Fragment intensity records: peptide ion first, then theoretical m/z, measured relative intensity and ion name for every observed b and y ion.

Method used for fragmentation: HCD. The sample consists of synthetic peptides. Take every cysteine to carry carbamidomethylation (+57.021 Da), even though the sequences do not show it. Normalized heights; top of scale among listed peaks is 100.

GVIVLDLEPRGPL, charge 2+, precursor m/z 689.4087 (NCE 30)
m/z:157.097; h:8.0; id:b(2)
m/z:229.155; h:2.0; id:y(2)
m/z:270.181; h:100.0; id:b(3)
m/z:286.176; h:2.0; id:y(3)
m/z:369.250; h:42.0; id:b(4)
m/z:442.277; h:3.0; id:y(4)
m/z:482.334; h:7.0; id:b(5)
m/z:505.287; h:3.0; id:y(9)²⁺
m/z:539.330; h:88.0; id:y(5)
m/z:554.822; h:1.0; id:y(10)²⁺
m/z:597.361; h:7.0; id:b(6)
m/z:668.373; h:31.0; id:y(6)
m/z:710.445; h:3.0; id:b(7)
m/z:781.457; h:40.0; id:y(7)
m/z:839.487; h:2.0; id:b(8)
m/z:896.484; h:82.0; id:y(8)
m/z:1009.568; h:80.0; id:y(9)
m/z:1092.641; h:1.0; id:b(10)
m/z:1108.636; h:31.0; id:y(10)
m/z:1221.720; h:4.0; id:y(11)

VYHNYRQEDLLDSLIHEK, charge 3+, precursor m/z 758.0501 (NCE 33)
m/z:147.113; h:20.7; id:y(1)
m/z:263.139; h:7.3; id:b(2)
m/z:276.155; h:34.2; id:y(2)
m/z:400.198; h:54.9; id:b(3)
m/z:413.214; h:100.0; id:y(3)
m/z:526.298; h:25.6; id:y(4)
m/z:603.270; h:80.5; id:b(9)²⁺
m/z:659.812; h:53.7; id:b(10)²⁺
m/z:677.304; h:20.7; id:b(5)
m/z:716.354; h:19.5; id:b(11)²⁺
m/z:726.414; h:51.2; id:y(6)
m/z:773.868; h:37.8; id:b(12)²⁺
m/z:817.384; h:42.7; id:b(13)²⁺
m/z:841.441; h:48.8; id:y(7)
m/z:873.926; h:9.8; id:b(14)²⁺
m/z:879.955; h:20.7; id:y(14)²⁺
m/z:936.976; h:90.3; id:y(15)²⁺
m/z:954.525; h:25.6; id:y(8)
m/z:1005.506; h:64.6; id:y(16)²⁺
m/z:1067.609; h:24.4; id:y(9)
m/z:1087.037; h:20.7; id:y(17)²⁺
m/z:1205.533; h:11.0; id:b(9)

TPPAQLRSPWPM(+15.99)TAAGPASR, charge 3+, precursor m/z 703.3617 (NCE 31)
m/z:175.119; h:2.0; id:y(1)
m/z:199.108; h:22.0; id:b(2)
m/z:296.160; h:3.0; id:b(3)
m/z:367.198; h:2.0; id:b(4)
m/z:430.241; h:4.0; id:y(4)
m/z:474.767; h:2.0; id:b(9)²⁺
m/z:487.262; h:8.0; id:y(5)
m/z:487.740; h:22.0; id:y(10)²⁺
m/z:558.299; h:11.0; id:y(6)
m/z:567.806; h:2.0; id:b(10)²⁺
m/z:616.333; h:3.0; id:b(11)²⁺
m/z:629.337; h:8.0; id:y(7)
m/z:730.384; h:13.0; id:y(8)
m/z:750.872; h:5.0; id:y(14)²⁺
m/z:807.414; h:8.0; id:y(15)²⁺
m/z:851.473; h:2.0; id:b(8)
m/z:871.444; h:9.0; id:y(16)²⁺
m/z:877.420; h:3.0; id:y(9)
m/z:906.962; h:15.0; id:y(17)²⁺
m/z:955.489; h:100.0; id:y(18)²⁺
m/z:974.472; h:11.0; id:y(10)
m/z:1134.605; h:9.0; id:b(10)
m/z:1344.636; h:1.0; id:y(13)